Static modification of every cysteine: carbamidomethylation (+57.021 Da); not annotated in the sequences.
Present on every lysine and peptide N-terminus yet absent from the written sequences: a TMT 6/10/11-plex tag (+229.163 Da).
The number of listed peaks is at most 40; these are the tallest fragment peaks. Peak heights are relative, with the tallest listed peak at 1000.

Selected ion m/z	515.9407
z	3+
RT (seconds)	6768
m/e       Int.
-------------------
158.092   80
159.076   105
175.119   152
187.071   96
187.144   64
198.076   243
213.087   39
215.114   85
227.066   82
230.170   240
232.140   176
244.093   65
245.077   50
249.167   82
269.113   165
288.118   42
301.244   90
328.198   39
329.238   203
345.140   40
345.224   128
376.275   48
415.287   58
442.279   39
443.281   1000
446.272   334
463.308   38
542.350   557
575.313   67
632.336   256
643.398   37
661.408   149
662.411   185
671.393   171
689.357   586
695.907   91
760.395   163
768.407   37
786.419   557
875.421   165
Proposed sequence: VNVEDAGGETLGR 99%
PTMs: only the fixed ones; Calculated monoisotopic mass: 1544.7997 Da; Error: +0.3 ppm; Matched intensity: 83%; Cleavages seen: 12 of 12; Precursor neutral mass: 1544.800 Da; Stretches of unproven order: none
Interpreted peaks: 158.092 = y1-NH3 | 159.076 = internal-DA-CO | 175.119 = y1 | 187.071 = internal-DA | 215.114 = y2-NH3 | 227.066 = internal-ED-H2O | 230.170 = tag ion | 232.140 = y2 | 244.093 = internal-DAG | 245.077 = internal-ED | 288.118 = internal-GET | 301.244 = a1 | 328.198 = y3-NH3 | 329.238 = b1 | 345.140 = internal-GGET | 345.224 = y3 | 415.287 = a2 | 443.281 = b2 | 446.272 = y4 | 542.350 = b3 | 575.313 = y5 | 632.336 = y6 | 643.398 = a4 | 671.393 = b4 | 689.357 = y7 | 760.395 = y8 | 768.407 = b5-H2O | 786.419 = b5 | 875.421 = y9

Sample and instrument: Biological source: Homo sapiens. Sample conditions: material: lung tissue; clinical group: never-smoker lung adenocarcinoma without EGFR or ALK alteration; extract: tryptic peptides, high-pH reversed-phase fraction, global proteome; fraction: 10. Digestion: trypsin. Instrument: Q Exactive; fragmentation: HCD.